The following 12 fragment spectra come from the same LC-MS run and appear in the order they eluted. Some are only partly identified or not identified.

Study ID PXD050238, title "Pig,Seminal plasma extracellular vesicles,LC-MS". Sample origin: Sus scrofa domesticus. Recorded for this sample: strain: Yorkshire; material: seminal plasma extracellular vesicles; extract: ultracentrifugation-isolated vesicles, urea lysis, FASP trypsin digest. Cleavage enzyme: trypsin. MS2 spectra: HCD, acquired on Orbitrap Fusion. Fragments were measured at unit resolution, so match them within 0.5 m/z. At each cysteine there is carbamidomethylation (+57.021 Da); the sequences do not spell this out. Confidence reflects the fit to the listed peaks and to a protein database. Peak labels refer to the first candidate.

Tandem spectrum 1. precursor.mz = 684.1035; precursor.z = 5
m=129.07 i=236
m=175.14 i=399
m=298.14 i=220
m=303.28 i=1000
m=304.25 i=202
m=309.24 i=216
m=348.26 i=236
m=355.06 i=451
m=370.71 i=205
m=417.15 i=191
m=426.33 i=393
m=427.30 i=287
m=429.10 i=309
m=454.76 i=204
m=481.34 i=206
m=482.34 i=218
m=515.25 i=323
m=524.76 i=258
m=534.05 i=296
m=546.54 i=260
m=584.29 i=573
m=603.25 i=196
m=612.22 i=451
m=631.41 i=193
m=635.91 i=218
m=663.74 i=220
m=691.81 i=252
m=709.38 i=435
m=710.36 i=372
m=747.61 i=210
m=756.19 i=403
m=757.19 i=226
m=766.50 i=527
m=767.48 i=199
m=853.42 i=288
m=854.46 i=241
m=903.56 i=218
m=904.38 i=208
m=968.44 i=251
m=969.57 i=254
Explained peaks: y(1) at 175.14; y(2) at 303.28; y(4) at 515.25; y(6) at 709.38; y(7) at 766.50; y(8) at 853.42; y(9) at 968.44; y(15)^2 at 691.81; y(16)^2 at 756.19; b(6)^2 at 426.33; b(7)^2 at 454.76; b(14)^2 at 903.56; b(15)^3 at 635.91; b(3)-H2O at 417.15; b(2) or b(4)^2 at 298.14; y(5) or b(9)^2 at 612.22; y(7)+i at 767.48
Call: HCHCQQGWKPPNCDVEGGGGSVDSGPPPDKR as its M+1 isotope (confidence 0.98)

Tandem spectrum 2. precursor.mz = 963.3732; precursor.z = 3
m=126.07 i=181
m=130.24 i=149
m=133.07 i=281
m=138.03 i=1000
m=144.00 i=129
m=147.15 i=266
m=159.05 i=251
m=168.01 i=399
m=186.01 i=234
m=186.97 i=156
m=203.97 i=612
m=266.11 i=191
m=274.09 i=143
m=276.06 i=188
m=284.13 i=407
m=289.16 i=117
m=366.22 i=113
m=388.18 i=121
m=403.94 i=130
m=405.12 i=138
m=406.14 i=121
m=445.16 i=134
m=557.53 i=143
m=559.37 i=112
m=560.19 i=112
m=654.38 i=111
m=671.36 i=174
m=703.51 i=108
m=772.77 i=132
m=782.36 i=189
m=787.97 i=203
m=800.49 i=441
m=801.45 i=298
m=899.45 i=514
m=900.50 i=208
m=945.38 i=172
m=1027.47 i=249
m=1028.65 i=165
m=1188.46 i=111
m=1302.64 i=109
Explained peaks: y(1) at 147.15; y(2) at 284.13; y(5) at 671.36; y(6) at 800.49; y(7) at 899.45; y(9) at 1027.47; y(11) at 1302.64; b(2) at 159.05; b(6)^2 at 289.16; y(2)-H2O at 266.11; y(5)-NH3 at 654.38; y(6)-H2O at 782.36; b(4)-H2O at 388.18; b(5)-H2O at 445.16; y(7)+i at 900.50; y(9)+i at 1028.65
Call: TGSCGNGAM[Oxidation]EEGEQCDCGAVENCIHK as its M+2 isotope (confidence 0.90)

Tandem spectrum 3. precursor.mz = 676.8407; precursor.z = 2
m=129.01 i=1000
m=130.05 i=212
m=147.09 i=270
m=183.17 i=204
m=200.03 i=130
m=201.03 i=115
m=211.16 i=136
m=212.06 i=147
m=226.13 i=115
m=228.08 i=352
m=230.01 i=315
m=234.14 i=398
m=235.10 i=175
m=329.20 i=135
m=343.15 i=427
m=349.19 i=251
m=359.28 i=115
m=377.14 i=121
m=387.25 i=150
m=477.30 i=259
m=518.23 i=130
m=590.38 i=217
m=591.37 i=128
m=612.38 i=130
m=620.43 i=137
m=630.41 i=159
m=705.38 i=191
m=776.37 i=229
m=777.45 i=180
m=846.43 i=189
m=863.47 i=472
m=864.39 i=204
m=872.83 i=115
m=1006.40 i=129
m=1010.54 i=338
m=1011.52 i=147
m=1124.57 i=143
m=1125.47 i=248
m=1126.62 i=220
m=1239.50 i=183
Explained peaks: y(1) at 147.09; y(2) at 234.14; y(3) at 349.19; y(4) at 477.30; y(5) at 590.38; y(6) at 705.38; y(7) at 776.37; y(8) at 863.47; y(9) at 1010.54; y(10) at 1125.47; y(11) at 1239.50; y(11)^2 at 620.43; b(2) at 228.08; b(3) at 343.15; y(1)-H2O at 129.01; y(8)-NH3 at 846.43; b(2)-NH3 at 211.16; a(2) at 200.03; y(8)+i at 864.39; y(9)+i at 1011.52; y(10)+i at 1126.62
Call: INN[Deamidated]FSADIKDSK (confidence 0.99)

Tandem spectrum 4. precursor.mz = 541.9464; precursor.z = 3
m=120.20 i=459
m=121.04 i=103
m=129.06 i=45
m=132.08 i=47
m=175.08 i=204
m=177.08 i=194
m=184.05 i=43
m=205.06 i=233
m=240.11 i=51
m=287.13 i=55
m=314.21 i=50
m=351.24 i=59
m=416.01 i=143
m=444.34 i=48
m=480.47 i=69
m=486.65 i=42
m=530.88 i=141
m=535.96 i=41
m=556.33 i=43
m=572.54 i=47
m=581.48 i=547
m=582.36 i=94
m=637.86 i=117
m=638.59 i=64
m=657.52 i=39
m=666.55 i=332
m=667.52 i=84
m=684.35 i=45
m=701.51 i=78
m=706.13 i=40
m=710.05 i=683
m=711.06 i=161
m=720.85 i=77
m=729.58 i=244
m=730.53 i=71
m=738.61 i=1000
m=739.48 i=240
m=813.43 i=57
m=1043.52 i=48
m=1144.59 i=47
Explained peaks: y(1) at 175.08; y(4)^2 at 287.13; y(5)^2 at 351.24; y(6)^2 at 416.01; y(7)^2 at 480.47; y(8)^2 at 530.88; y(9)^2 at 581.48; y(11)^2 at 666.55; y(12)^2 at 710.05; y(13)^2 at 738.61; b(2) at 205.06; y(2)-NH3 at 314.21; y(4)-NH3 at 556.33; y(5)-NH3 at 684.35; y(6)-NH3 at 813.43; y(8)-NH3 at 1043.52; y(9)-NH3 at 1144.59; y(11)-H2O^2 at 657.52; y(13)-H2O^2 at 729.58; a(2) at 177.08; y(10)^2 or b(12)-H2O^2 at 637.86; immonium F at 120.20
Call: FGSGLTTEEQEIRR as its M+1 isotope (confidence 0.99)

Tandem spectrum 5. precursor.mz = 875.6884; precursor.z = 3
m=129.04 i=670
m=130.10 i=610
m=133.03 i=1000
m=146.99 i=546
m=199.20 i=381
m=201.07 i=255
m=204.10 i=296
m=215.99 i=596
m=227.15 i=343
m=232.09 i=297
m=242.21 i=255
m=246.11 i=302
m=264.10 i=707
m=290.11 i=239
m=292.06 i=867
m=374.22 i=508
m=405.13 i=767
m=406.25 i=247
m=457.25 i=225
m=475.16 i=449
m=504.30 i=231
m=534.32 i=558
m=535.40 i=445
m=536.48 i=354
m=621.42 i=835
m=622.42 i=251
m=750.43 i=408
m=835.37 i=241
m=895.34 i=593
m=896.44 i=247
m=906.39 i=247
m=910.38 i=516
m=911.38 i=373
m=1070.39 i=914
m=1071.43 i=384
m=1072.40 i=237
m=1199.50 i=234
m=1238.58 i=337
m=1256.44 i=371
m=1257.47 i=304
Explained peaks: y(1) at 146.99; y(2) at 246.11; y(3) at 374.22; y(4) at 534.32; y(5) at 621.42; y(6) at 750.43; y(7) at 910.38; y(8) at 1070.39; y(9) at 1199.50; y(10) at 1256.44; b(2) at 292.06; b(3) at 405.13; b(7) at 906.39; b(8)^2 at 504.30; b(10) at 1238.58; y(1)-H2O at 129.04; a(1) at 133.03; a(2) at 264.10; b(3)+i at 406.25; y(5)+i at 622.42; y(7)+i at 911.38; y(8)+i at 1071.43; y(10)+i at 1257.47
Call: CMLKPEFTCAEGECCESCQVK as its M+2 isotope (confidence 0.99)

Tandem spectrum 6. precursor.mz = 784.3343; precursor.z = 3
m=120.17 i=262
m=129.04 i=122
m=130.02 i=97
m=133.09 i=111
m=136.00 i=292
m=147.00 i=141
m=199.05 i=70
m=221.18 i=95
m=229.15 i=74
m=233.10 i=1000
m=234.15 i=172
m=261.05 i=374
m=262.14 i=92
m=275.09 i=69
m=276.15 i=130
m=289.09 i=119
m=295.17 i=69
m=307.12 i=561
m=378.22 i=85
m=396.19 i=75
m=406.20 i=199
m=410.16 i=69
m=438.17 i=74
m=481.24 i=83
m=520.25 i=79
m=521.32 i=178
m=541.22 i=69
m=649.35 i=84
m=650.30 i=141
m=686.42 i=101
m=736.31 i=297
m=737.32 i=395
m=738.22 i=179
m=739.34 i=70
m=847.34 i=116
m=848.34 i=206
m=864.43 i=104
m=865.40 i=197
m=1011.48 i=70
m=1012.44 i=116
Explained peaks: y(1) at 147.00; y(2) at 307.12; y(3) at 406.20; y(4) at 521.32; y(5) at 650.30; y(6) at 737.32; y(7) at 865.40; y(8) at 1012.44; b(4) at 481.24; y(1)-H2O at 129.04; y(2)-H2O at 289.09; y(7)-H2O at 847.34; y(7)-NH3 at 848.34; b(5)-H2O at 520.25; a(2) at 233.10; a(3) at 396.19; b(2) or y(4)^2 at 261.05; immonium F at 120.17; immonium Y at 136.00; y(6)+i at 738.22
Call: FIYGGCQGNNNNFQSEN[Deamidated]VCK (confidence 0.90)

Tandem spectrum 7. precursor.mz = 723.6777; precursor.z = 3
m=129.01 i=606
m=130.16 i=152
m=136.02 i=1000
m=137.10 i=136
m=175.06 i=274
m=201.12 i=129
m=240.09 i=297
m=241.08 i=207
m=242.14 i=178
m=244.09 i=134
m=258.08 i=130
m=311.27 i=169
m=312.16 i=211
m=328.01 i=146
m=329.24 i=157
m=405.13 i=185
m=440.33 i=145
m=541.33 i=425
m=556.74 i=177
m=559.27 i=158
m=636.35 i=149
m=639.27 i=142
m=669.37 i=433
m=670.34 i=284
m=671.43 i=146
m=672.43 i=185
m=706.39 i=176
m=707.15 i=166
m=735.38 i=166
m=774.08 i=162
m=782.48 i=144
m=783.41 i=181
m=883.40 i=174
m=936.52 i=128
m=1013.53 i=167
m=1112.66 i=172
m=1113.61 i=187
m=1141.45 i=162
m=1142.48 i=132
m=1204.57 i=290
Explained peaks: y(1) at 175.06; y(2) at 312.16; y(3) at 440.33; y(4) at 541.33; y(5) at 669.37; y(7) at 883.40; y(9) at 1141.45; b(2) at 258.08; b(3) at 329.24; b(2)-H2O at 240.09; y(6) or y(12)^2 at 782.48; immonium Y at 136.02; y(9)+i at 1142.48
Call: EKAFEQMYEETLQTQHR as its M+1 isotope (confidence 0.99)

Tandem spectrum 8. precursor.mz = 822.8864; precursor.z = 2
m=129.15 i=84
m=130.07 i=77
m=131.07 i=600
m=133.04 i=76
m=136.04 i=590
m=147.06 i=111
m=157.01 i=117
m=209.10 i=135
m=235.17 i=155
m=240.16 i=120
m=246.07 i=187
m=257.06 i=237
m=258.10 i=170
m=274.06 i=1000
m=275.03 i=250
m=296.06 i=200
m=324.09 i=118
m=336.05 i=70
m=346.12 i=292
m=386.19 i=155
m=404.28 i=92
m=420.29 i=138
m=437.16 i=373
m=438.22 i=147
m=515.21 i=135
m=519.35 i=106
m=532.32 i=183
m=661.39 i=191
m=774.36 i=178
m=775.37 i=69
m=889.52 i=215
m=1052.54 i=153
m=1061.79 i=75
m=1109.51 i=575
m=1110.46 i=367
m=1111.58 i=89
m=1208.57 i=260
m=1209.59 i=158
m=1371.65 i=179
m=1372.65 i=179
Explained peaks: y(1) at 147.06; y(3) at 404.28; y(4) at 532.32; y(5) at 661.39; y(6) at 774.36; y(7) at 889.52; y(8) at 1052.54; y(9) at 1109.51; y(10) at 1208.57; y(11) at 1371.65; b(2) at 274.06; b(3) at 437.16; y(3)-H2O at 386.19; y(4)-NH3 at 515.21; a(2) at 246.07; b(2)-NH3 or y(2)-H2O at 257.06; immonium Y at 136.04; b(3)+i at 438.22; y(6)+i at 775.37; y(9)+i at 1110.46; y(10)+i at 1209.59; y(11)+i at 1372.65
Call: LCYVGYN[Deamidated]IEQEQK (confidence 0.98)

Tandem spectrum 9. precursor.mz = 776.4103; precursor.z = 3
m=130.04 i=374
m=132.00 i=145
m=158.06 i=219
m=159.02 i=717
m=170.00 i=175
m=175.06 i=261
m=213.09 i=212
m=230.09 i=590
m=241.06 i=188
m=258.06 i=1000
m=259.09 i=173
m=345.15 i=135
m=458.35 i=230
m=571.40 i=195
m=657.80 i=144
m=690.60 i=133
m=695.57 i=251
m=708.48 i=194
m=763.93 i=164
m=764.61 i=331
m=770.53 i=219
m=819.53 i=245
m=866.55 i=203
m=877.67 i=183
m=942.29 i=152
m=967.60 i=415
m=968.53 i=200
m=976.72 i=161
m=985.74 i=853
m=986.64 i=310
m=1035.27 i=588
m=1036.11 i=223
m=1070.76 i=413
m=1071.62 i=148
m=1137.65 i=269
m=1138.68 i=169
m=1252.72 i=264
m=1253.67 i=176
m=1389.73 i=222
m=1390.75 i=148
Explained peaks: y(1) at 175.06; y(3) at 345.15; y(4) at 458.35; y(5) at 571.40; y(6) at 708.48; y(8) at 866.55; y(9) at 967.60; y(11) at 1137.65; y(12) at 1252.72; y(13) at 1389.73; y(13)^2 at 695.57; y(14)^2 at 763.93; y(16)^2 at 877.67; y(17)^2 at 942.29; y(18)^2 at 985.74; y(19)^2 at 1035.27; y(20)^2 at 1070.76; b(2) at 258.06; y(1)-NH3 at 158.06; y(18)-H2O^2 at 976.72; b(2)-NH3 at 241.06; a(2) at 230.09; y(19)^3 or y(6)-H2O at 690.60; immonium W at 159.02; y(9)+i at 968.53; y(11)+i at 1138.68; y(12)+i at 1253.67; y(13)+i at 1390.75
Call: WAVSEVQHHDGITGTHILAVR as its M+1 isotope (confidence 0.99)

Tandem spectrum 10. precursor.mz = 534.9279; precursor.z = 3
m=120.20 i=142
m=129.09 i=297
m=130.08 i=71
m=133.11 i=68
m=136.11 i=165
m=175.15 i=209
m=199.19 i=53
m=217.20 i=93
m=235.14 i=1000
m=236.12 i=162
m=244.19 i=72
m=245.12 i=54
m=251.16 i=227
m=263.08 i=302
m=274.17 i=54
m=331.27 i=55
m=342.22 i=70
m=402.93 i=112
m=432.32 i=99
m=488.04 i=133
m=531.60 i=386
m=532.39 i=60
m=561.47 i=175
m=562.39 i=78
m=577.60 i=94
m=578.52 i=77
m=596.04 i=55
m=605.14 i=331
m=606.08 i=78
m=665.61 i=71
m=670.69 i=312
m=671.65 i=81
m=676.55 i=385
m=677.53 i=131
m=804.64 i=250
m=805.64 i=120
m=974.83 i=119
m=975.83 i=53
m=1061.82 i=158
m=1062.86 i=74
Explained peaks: y(1) at 175.15; y(3) at 331.27; y(4) at 432.32; y(5) at 561.47; y(6) at 676.55; y(7) at 804.64; y(7)^2 at 402.93; y(9) at 974.83; y(9)^2 at 488.04; y(10) at 1061.82; y(10)^2 at 531.60; y(11)^2 at 605.14; y(12)^2 at 670.69; b(2) at 263.08; y(11)-H2O^2 at 596.04; a(2) at 235.14; immonium F at 120.20; y(5)+i at 562.39; y(6)+i at 677.53; y(7)+i at 805.64; y(9)+i at 975.83; y(10)+i at 1062.86
Call: DFMFSGLKDETVGR as its M+1 isotope (confidence 0.99)

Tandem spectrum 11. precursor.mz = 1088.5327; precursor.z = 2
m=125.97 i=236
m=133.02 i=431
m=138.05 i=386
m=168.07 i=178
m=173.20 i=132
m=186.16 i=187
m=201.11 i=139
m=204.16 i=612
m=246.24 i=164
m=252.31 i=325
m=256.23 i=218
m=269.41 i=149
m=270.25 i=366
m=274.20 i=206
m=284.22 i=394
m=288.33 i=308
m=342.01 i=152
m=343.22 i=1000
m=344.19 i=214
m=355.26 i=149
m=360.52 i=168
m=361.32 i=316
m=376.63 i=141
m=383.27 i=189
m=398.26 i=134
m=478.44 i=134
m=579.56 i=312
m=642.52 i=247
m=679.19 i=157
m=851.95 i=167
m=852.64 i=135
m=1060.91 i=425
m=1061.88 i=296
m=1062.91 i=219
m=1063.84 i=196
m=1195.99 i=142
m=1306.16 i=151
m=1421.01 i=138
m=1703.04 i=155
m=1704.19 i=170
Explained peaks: y(4) at 478.44; y(5) at 579.56; y(10) at 1060.91; b(2) at 201.11; b(3) at 361.32; b(3)-H2O at 343.22; a(2) at 173.20; y(10)+i at 1061.88
Call: VTCLPWNDEPLAAETSLMK as its M+1 isotope (confidence 0.85)

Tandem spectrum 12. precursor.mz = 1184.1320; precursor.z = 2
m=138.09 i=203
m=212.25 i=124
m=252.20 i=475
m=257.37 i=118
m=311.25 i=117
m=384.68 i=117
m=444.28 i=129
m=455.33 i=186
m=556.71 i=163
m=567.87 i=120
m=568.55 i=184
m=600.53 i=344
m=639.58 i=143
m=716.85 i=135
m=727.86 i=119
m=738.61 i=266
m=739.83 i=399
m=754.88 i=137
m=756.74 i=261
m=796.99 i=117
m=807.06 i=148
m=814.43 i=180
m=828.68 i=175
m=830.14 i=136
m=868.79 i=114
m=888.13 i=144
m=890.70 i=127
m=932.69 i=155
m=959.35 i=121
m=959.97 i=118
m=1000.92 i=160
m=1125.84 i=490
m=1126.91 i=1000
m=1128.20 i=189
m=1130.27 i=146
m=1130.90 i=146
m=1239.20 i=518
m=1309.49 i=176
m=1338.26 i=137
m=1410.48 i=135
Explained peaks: y(5) at 600.53; y(7) at 828.68; y(10) at 1125.84; y(11) at 1239.20
Call: DSGMPSGAAAIAVLPVTLDTPLNR as its M+1 isotope (confidence 0.45)